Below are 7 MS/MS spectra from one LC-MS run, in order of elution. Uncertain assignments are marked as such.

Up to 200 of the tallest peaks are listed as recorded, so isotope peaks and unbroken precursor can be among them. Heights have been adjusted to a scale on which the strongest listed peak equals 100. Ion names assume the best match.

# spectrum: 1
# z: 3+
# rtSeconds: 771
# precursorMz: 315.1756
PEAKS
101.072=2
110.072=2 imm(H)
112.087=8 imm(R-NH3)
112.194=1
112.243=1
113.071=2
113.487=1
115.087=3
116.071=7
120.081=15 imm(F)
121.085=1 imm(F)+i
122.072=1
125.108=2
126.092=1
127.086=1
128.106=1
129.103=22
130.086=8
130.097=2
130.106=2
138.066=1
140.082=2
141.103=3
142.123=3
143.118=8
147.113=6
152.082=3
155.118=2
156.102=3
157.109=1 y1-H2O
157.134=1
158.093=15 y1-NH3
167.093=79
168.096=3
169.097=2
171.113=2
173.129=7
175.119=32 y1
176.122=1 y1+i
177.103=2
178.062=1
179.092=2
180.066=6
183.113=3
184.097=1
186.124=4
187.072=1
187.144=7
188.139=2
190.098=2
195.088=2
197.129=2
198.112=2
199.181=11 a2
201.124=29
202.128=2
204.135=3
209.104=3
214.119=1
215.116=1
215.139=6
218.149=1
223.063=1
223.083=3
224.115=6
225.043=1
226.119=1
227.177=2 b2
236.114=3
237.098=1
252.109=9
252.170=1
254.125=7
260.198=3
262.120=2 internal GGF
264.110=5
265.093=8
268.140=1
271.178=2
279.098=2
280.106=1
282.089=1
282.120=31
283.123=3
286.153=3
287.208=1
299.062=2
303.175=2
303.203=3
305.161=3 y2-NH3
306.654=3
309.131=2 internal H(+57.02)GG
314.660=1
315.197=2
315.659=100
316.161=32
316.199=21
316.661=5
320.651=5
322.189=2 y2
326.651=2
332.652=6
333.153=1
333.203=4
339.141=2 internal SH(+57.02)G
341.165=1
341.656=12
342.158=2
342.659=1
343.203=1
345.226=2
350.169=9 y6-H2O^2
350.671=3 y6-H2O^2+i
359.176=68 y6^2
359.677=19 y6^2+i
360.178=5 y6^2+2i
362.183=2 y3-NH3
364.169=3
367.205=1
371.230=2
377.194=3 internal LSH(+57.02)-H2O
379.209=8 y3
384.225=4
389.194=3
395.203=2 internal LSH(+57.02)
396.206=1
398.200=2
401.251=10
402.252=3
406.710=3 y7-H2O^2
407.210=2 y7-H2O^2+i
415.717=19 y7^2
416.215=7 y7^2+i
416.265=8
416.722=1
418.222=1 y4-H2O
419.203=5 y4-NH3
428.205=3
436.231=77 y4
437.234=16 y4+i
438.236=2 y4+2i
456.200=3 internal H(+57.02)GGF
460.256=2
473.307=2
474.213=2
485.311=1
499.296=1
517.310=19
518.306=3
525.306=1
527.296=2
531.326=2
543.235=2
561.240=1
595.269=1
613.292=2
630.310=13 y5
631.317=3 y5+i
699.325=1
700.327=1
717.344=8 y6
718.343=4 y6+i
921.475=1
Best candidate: ILSH(+57.02)GGFR
Assignment confidence: 75%

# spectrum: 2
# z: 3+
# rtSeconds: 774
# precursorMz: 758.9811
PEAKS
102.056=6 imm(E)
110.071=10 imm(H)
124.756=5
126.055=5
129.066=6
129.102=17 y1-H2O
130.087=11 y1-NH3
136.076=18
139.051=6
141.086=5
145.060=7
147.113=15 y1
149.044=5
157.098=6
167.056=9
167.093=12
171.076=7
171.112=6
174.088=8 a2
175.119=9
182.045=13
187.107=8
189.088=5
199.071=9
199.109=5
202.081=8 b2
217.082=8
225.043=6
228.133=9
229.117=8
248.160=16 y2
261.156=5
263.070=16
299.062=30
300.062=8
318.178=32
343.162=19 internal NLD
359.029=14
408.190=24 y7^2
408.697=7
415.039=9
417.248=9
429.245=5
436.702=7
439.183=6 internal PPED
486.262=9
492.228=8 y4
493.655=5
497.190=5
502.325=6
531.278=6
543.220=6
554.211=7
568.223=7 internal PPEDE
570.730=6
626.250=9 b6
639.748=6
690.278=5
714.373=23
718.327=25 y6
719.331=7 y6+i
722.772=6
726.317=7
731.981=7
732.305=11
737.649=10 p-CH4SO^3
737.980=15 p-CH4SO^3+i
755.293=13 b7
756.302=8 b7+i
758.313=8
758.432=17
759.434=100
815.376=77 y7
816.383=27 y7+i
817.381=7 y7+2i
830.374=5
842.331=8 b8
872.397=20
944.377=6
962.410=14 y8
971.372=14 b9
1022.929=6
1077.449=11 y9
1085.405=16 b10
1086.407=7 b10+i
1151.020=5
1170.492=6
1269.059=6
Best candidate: (+57.02)-GSSEHAESENLDM(+15.99)PPEDETK
Assignment confidence: 25%
Close rivals: GSSEH(+57.02)AESENLDM(+15.99)PPEDETK, probability 25%; GSSE(+57.02)HAESENLDM(+15.99)PPEDETK, probability 15%

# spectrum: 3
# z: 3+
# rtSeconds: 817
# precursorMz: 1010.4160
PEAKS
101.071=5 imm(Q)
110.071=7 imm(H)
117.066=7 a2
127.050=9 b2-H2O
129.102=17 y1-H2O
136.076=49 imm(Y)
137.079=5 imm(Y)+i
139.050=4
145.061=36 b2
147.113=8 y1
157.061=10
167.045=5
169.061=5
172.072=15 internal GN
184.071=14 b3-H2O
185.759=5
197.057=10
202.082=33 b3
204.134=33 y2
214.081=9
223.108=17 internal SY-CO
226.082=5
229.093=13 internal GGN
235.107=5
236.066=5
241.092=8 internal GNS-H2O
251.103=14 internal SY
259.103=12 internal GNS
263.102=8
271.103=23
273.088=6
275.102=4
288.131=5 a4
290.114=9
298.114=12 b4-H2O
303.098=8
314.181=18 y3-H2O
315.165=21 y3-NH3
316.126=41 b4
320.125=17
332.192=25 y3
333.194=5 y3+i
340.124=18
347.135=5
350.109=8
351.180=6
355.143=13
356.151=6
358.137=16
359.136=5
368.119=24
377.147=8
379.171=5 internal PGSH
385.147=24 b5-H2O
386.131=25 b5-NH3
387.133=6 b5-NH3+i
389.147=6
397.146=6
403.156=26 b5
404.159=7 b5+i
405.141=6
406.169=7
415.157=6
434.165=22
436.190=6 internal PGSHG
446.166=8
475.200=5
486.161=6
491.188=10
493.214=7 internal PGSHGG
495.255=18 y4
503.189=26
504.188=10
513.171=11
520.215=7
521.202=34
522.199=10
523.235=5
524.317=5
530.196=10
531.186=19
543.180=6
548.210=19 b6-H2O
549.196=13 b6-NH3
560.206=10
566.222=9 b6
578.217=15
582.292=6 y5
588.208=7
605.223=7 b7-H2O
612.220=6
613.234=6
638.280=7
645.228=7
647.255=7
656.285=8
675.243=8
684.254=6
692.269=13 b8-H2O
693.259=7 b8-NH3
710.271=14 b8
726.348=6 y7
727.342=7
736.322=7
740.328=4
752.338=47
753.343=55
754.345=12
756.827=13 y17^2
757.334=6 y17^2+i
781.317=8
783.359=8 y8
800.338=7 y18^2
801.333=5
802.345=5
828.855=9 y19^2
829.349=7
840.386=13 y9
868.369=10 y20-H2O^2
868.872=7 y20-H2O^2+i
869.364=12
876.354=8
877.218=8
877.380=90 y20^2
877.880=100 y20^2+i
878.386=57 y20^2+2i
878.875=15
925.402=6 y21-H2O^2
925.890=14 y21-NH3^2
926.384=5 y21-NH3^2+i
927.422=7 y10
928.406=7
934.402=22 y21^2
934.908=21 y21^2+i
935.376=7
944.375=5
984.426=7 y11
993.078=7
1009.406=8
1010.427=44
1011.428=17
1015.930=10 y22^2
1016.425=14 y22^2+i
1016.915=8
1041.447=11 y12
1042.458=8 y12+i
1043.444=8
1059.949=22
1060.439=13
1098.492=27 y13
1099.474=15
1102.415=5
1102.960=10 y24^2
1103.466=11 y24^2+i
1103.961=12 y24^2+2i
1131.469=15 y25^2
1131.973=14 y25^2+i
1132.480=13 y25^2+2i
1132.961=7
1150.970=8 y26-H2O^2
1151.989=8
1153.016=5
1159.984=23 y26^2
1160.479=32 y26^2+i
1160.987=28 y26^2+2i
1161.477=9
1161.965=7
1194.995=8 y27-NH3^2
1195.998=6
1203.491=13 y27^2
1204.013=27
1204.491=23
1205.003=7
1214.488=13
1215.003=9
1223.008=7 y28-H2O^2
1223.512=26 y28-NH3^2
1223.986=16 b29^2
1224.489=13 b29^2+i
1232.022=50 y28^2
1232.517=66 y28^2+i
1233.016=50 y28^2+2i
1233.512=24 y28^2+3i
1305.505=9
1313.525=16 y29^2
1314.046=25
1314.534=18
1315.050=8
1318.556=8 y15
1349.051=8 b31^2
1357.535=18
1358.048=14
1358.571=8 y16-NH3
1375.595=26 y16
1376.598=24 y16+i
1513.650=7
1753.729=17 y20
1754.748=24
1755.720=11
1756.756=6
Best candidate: SGGNSYGSGGSSYNPGSHGGYGGGSGGGSSYQGK with an M+1 precursor
Assignment confidence: 99%

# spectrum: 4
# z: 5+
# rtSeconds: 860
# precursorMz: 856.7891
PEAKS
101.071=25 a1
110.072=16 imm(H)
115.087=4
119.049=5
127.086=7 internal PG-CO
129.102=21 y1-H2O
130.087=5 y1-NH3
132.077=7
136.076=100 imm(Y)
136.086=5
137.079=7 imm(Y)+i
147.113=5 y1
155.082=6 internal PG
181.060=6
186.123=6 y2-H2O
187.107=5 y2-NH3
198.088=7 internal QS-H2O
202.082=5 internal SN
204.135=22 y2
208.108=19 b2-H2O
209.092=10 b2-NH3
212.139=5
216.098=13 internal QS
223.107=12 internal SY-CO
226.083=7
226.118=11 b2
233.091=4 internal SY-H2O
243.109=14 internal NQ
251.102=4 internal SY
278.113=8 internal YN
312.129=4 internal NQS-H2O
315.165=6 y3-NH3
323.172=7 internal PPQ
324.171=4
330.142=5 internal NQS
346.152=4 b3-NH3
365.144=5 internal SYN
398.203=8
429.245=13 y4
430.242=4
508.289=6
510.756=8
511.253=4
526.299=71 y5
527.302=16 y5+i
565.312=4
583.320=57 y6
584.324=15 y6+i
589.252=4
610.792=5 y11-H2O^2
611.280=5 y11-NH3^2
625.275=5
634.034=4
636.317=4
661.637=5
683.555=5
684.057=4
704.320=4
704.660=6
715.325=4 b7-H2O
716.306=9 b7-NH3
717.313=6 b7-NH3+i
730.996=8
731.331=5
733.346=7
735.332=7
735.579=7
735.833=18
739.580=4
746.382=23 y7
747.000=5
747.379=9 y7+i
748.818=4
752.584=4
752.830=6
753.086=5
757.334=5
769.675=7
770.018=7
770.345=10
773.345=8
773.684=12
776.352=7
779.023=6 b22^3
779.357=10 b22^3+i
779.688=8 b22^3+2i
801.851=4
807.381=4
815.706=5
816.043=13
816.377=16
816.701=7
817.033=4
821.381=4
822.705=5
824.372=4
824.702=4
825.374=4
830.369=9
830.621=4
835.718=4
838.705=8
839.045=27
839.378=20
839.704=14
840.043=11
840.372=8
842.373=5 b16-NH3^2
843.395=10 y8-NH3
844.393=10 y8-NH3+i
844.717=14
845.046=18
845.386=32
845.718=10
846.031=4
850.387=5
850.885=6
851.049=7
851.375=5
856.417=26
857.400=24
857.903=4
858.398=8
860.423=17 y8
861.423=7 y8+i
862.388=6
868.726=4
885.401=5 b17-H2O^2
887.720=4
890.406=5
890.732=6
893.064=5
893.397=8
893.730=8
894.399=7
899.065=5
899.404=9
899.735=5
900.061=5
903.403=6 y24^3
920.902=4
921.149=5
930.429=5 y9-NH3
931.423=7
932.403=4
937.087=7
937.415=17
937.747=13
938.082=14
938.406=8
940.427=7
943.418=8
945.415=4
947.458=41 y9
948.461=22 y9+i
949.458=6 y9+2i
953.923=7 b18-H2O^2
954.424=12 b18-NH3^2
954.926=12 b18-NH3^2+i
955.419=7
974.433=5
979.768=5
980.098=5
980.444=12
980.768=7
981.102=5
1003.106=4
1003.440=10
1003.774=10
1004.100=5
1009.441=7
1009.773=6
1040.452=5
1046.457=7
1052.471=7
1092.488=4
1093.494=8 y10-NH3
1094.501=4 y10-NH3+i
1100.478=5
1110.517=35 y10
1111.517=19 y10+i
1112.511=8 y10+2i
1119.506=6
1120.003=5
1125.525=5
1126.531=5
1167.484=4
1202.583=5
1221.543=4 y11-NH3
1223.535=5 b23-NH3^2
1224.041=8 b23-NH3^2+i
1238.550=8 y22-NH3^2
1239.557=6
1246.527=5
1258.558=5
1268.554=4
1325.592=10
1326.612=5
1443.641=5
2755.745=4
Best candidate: QPHGGQQKPSYGSGYQSHPGQQQSYNQSQYSNYGPPQGK
Assignment confidence: 90%

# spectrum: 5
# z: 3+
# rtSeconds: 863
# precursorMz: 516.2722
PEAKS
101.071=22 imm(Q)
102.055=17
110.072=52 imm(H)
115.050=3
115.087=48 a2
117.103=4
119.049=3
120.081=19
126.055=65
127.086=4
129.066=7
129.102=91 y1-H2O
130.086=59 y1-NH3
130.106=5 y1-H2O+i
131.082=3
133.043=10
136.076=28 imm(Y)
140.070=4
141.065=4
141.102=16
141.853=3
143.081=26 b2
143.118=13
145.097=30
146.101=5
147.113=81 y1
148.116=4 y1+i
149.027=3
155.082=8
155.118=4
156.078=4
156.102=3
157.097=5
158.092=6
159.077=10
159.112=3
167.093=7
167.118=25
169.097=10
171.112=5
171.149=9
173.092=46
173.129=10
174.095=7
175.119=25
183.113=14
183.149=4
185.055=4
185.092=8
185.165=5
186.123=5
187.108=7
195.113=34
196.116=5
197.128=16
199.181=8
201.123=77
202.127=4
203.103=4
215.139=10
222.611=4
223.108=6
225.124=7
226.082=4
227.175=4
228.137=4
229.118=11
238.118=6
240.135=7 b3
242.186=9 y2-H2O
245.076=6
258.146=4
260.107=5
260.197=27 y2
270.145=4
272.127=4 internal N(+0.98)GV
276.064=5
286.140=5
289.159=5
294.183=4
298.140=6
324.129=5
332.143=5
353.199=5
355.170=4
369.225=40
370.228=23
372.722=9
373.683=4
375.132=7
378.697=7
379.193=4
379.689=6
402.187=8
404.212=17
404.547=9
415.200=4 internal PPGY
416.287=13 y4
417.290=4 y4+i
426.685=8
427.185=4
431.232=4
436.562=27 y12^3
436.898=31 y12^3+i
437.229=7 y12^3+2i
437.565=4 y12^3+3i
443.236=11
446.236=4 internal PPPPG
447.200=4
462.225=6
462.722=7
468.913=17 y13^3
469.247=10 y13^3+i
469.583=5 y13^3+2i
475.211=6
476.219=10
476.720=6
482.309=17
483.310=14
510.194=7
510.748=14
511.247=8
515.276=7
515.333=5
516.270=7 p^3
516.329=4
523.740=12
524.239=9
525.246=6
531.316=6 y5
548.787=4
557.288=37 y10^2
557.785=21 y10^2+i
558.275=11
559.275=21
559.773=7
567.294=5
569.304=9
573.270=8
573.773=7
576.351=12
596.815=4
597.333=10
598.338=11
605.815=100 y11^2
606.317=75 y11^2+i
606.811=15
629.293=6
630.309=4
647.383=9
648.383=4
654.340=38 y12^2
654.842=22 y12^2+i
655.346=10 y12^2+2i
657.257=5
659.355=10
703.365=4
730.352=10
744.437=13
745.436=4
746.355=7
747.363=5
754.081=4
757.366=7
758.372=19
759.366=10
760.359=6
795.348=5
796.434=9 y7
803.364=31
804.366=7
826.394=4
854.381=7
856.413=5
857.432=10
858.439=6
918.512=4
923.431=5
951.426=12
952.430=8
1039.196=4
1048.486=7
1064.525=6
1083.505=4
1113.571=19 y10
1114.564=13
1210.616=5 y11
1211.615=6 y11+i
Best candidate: AAPPPPGYHQN(+0.98)GVIK
Assignment confidence: 98%

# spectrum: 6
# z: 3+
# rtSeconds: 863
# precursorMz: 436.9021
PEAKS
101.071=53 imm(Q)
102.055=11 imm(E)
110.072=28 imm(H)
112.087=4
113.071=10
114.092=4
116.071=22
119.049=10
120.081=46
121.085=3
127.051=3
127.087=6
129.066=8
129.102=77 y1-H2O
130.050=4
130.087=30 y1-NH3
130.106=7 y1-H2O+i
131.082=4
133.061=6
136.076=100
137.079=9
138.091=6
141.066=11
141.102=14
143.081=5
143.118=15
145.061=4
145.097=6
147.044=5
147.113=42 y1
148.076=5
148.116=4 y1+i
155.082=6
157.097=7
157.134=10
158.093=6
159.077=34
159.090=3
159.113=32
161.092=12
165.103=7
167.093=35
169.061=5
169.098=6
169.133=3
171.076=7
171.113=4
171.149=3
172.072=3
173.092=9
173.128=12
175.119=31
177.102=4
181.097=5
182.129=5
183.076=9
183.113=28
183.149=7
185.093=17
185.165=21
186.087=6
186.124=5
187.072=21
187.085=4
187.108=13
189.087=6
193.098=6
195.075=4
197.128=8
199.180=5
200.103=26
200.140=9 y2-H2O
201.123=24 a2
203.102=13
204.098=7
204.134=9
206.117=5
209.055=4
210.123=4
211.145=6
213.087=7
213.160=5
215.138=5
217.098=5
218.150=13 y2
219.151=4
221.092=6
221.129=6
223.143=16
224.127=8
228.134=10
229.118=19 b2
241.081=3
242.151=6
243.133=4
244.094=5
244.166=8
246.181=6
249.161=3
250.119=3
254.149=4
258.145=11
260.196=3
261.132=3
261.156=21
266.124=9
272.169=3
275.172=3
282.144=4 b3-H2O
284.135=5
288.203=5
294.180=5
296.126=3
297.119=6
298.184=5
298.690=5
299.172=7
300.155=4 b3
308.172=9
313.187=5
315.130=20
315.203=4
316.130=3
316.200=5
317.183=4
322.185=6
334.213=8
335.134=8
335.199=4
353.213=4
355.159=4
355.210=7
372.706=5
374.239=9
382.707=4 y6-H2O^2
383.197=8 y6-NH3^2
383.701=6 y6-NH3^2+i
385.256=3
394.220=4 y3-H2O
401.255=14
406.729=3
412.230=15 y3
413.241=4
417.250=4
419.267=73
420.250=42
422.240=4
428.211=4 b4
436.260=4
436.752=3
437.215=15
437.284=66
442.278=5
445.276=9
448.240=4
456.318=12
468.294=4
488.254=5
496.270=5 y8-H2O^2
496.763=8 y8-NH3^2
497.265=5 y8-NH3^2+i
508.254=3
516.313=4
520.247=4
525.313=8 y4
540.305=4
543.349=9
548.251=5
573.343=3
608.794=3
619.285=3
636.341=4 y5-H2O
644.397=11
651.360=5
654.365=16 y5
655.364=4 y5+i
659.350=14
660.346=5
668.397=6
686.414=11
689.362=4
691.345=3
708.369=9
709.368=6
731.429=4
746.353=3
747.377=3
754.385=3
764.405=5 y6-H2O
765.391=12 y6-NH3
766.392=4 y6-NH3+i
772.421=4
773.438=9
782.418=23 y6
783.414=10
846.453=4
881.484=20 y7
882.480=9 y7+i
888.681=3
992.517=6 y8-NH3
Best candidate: LDAQVQELH(+57.02)AK
Assignment confidence: 75%

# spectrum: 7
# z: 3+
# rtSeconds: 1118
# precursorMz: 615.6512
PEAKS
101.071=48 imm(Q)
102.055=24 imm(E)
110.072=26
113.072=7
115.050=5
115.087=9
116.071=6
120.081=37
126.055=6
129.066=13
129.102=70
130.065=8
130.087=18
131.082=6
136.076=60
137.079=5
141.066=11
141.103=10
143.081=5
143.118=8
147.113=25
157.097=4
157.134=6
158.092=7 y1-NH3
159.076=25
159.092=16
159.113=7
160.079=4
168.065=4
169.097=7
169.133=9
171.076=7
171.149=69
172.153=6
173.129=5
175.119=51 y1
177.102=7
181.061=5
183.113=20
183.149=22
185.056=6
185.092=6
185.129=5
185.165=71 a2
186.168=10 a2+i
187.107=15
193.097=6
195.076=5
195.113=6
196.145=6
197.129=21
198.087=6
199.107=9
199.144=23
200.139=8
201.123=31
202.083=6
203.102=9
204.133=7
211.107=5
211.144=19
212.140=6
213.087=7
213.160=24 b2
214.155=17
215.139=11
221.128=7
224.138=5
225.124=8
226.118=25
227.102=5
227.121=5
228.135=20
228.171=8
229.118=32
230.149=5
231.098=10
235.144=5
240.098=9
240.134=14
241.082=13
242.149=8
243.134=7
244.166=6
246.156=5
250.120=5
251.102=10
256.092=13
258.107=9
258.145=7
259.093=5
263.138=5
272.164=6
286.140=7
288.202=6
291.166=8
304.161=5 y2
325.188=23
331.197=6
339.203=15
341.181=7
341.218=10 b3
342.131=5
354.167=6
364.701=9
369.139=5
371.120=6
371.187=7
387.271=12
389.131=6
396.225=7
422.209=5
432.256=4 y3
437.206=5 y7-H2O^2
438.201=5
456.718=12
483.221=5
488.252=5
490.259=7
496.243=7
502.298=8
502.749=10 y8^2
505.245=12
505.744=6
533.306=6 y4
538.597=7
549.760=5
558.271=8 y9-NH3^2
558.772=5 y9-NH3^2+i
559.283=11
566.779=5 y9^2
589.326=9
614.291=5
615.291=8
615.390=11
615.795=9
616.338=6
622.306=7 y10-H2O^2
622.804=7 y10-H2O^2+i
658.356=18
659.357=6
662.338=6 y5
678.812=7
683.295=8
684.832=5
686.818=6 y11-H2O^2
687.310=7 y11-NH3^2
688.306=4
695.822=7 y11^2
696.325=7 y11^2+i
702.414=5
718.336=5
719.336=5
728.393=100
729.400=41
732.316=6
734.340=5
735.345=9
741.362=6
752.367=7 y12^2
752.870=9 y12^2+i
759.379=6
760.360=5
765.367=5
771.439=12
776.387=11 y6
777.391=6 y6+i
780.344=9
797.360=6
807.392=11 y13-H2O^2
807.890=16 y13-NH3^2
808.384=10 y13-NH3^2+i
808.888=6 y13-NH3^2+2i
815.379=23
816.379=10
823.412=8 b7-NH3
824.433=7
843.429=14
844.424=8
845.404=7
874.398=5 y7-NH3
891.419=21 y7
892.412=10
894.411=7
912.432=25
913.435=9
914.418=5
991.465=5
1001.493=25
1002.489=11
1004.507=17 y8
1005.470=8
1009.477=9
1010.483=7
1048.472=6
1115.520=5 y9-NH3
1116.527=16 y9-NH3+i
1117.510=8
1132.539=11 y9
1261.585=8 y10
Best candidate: IVQLEEQLDNETKER with an M+1 precursor
Assignment confidence: 99%

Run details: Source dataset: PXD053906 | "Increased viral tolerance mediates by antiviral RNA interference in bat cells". The biological material was derived from Pteropus alecto. The study asks whether bat cells use antiviral RNA interference and how Dicer and pattern-recognition receptors such as RIG-I engage viral double-stranded RNA. Bat kidney cells (PaKi) were infected with Sindbis virus, and dsRNA-bound proteins were pulled down with the J2 anti-dsRNA antibody or control IgG, in triplicate, for proteomic comparison. The protease used was trypsin. How were the spectra acquired? On Q Exactive HF, using HCD.